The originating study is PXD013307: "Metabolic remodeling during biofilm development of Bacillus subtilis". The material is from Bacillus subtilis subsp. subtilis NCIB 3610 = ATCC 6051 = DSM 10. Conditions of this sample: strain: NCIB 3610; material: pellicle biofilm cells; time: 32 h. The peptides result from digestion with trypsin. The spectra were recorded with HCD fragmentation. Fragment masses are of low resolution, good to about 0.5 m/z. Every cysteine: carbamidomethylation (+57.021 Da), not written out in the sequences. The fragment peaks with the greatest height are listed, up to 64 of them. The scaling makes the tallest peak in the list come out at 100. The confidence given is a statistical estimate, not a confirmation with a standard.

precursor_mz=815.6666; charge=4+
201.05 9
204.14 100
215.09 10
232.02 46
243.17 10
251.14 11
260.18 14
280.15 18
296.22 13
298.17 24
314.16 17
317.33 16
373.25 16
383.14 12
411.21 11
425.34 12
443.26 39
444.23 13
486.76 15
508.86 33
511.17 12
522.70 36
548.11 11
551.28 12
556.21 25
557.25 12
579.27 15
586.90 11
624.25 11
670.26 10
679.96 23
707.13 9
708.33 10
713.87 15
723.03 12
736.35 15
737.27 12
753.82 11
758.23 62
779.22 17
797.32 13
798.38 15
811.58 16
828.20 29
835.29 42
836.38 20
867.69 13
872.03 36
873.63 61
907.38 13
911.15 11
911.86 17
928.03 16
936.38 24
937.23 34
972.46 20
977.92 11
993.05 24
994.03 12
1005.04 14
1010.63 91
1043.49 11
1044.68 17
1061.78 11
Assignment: CAPSILHGSSQHIEGTIIGEEAHGARPHLGK, 0.99
Precursor mass error: +1.7 ppm
Intensity explained: 44%
From protein: Amidohydrolase AmhX (amhX, P54983)
Position in protein: 162-192
Organism: Bacillus subtilis
Residues the ladder does not order: C1-A2, P3-L6, H7-Q11, I13-E14, G15-I17, G19-E20, G24-R26, P27-H28, G30-K31
Explained peaks:
201.05 9 ?
204.14 100 y2
215.09 10 ?
232.02 46 b2
243.17 10 ?
251.14 11 ?
260.18 14 ?
280.15 18 ?
296.22 13 ?
298.17 24 ?
314.16 17 ?
317.33 16 y3
373.25 16 ?
383.14 12 ?
411.21 11 ?
425.34 12 ?
443.26 39 ?
444.23 13 ?
486.76 15 y9^2
508.86 33 ?
511.17 12 b5-H2O
522.70 36 ?
548.11 11 ?
551.28 12 y5
556.21 25 ?
557.25 12 ?
579.27 15 ?
586.90 11 y11^2
624.25 11 b6-H2O
670.26 10 ?
679.96 23 y13^2
707.13 9 ?
708.33 10 ?
713.87 15 ?
723.03 12 ?
736.35 15 y14^2
737.27 12 ?
753.82 11 ?
758.23 62 ?
779.22 17 ?
797.32 13 ?
798.38 15 ?
811.58 16 ?
828.20 29 ?
835.29 42 y8
836.38 20 ?
867.69 13 ?
872.03 36 y17^2
873.63 61 y25^3
907.38 13 ?
911.15 11 ?
911.86 17 ?
928.03 16 ?
936.38 24 y18^2 or b27^3
937.23 34 ?
972.46 20 y9
977.92 11 ?
993.05 24 y19^2
994.03 12 ?
1005.04 14 ?
1010.63 91 b10 or y29^3
1043.49 11 y10
1044.68 17 b20^2
1061.78 11 y20^2